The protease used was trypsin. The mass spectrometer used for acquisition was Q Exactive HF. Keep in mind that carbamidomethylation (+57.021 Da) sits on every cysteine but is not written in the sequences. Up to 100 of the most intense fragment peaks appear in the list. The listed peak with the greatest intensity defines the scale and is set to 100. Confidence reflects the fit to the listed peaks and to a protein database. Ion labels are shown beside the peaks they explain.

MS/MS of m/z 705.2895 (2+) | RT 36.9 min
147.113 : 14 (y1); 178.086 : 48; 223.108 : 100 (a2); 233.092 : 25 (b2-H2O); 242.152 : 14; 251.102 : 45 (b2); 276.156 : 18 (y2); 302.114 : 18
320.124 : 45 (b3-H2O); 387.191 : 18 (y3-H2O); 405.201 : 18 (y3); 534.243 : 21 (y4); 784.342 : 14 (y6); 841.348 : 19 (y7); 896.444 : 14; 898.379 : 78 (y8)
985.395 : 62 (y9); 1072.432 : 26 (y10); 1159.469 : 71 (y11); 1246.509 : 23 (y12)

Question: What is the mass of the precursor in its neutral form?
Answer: Neutral mass = 2 × (m/z − 1.00728) = 1408.564 Da.

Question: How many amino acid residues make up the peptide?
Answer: Residues: 13.

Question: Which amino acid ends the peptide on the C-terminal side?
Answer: Lysine, written K.

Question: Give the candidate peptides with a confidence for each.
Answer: YSSSSGGSYEEEK (0.99)

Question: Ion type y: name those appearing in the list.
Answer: y1, y2, y3, y4, y6, y7, y8, y9, y10, y11 and y12.

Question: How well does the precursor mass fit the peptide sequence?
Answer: Computed m/z 705.2888, giving +1.0 ppm error.

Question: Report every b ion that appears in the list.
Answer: b2.

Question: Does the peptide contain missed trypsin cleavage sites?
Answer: Missed cleavages: none.